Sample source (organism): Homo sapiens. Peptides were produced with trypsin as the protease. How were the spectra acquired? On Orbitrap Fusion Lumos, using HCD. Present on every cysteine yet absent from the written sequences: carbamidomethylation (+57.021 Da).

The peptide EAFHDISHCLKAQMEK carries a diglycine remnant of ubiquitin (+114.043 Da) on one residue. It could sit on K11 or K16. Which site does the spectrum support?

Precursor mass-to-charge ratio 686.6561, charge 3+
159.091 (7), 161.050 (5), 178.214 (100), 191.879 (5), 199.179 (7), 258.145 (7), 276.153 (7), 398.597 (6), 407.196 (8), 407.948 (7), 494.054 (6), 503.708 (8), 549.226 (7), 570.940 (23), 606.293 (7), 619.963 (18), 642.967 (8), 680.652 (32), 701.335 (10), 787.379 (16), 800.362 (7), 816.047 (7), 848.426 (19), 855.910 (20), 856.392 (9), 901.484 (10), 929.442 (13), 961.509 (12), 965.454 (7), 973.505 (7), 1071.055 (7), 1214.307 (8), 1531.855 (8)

The residue carrying it is K11: EAFHDISHCLK[GG]AQMEK. Agreement with y2 at 276.153, y3 at 407.196 and y5 at 606.293 is found for K11 but not for K16.

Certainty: 0.99
Peaks accounted for: y2-H2O at 258.145, y2 at 276.153, y3 at 407.196, b9 2+ at 549.226, y13 3+ at 570.940, y5 at 606.293, y14 3+ at 619.963, prec-H2O 3+ at 680.652, y12 2+ at 787.379, b7 at 800.362, y6 at 848.426, y13 2+ at 855.910, y14 2+ at 929.442, y7 at 961.509